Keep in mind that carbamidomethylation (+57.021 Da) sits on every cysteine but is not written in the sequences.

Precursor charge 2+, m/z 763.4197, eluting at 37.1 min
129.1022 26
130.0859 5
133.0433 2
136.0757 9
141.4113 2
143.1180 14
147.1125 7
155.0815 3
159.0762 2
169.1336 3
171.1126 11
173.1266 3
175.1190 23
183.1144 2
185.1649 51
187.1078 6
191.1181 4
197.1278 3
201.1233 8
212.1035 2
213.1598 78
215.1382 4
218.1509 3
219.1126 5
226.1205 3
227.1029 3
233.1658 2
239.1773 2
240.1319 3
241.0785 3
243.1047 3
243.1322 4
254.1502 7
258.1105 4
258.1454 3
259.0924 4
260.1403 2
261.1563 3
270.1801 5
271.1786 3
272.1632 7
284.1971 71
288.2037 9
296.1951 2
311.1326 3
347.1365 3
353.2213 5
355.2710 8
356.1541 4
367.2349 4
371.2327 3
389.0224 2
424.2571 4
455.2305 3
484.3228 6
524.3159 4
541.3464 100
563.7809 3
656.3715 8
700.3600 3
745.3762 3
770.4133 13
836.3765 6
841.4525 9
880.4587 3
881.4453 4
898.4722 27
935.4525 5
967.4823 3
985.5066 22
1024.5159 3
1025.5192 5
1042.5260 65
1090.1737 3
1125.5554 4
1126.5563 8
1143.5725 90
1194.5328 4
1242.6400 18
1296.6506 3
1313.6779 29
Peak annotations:
143.12: int. VA-28
155.08: int. GP
159.08: int. TG
169.13: int. PV-28
171.11: int. VA
173.13: int. VT-28
175.12: y_1
183.11: int. VT-18
185.16: a_2
197.13: int. PV
201.12: int. VT
213.16: b_2
240.13: int. VTG-18
254.15: int. GPV
258.15: int. VTG
270.18: int. VAV
271.18: y_2-17
284.20: b_3
288.20: y_2
367.23: int. GPVL
484.32: y_4
524.32: y_5-17
541.35: y_5
563.78: y_12-17^2+
656.37: y_6
770.41: y_7
841.45: y_8
880.46: y_9-18
881.45: y_9-17
898.47: y_9
967.48: b_11-18
985.51: b_11
1024.52: b_12-18
1042.53: b_12
1125.56: y_12-18
1126.56: y_12-17
1143.57: y_12
1242.64: y_13
1296.65: y_14-17
1313.68: y_14
Top candidate: IVAVTGSGANDGPVLR (99%)
Share of listed intensity explained: 80%; Bonds covered: 11 of 15; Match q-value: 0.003; Cleavage: one end was not made by the enzyme

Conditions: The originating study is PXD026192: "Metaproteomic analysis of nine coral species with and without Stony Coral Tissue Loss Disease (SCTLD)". Recorded for this sample: organism: Dichocoenia stokesii; material: coral nubbin (tissue with skeleton). enzyme=trypsin. Instrument = Orbitrap Fusion Lumos.